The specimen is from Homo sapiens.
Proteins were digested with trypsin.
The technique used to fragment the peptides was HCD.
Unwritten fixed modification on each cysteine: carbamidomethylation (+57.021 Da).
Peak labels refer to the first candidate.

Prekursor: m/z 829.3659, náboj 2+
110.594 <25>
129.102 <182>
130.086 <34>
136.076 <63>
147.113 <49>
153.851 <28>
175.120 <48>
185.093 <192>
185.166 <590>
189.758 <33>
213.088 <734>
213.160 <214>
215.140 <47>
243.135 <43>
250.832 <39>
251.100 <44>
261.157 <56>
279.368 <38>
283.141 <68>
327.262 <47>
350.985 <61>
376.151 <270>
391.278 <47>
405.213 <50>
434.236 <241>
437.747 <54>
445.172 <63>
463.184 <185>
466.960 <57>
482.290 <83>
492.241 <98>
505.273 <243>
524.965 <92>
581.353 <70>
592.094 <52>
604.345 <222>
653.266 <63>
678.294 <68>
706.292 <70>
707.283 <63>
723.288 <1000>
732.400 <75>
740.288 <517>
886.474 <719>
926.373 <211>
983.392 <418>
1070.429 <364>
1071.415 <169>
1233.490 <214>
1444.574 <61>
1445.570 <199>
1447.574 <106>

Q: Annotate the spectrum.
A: 147.11 y(1) +K | 653.27 y(6) | 740.29 y(7) +S | 926.37 y(8) +W | 983.39 y(9) +G | 1070.43 y(10) +S | 1233.49 y(11) +Y | 1445.57 y(13) +PD | 723.29 y(13) 2+ | 213.16 b(2) +VL | 129.10 y(1)-H2O | 130.09 y(1)-NH3 | 185.17 a(2) | 185.09 internal-PD-CO | 213.09 internal-PD | 376.15 internal-PDY | 463.18 internal-PDYS | 136.08 imm Y

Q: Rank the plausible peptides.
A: VLPDYSGWSCSSGN[Deamidated]K, almost certain, 99%

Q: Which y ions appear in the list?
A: y1, y6, y7, y8, y9, y10, y11 and y13.

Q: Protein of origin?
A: Chemokine-like protein TAFA-4 (TAFA4, Q96LR4), residues 118 to 132.

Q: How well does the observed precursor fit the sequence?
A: Taking 829.3618 as the calculated m/z, the error equals +5.0 ppm.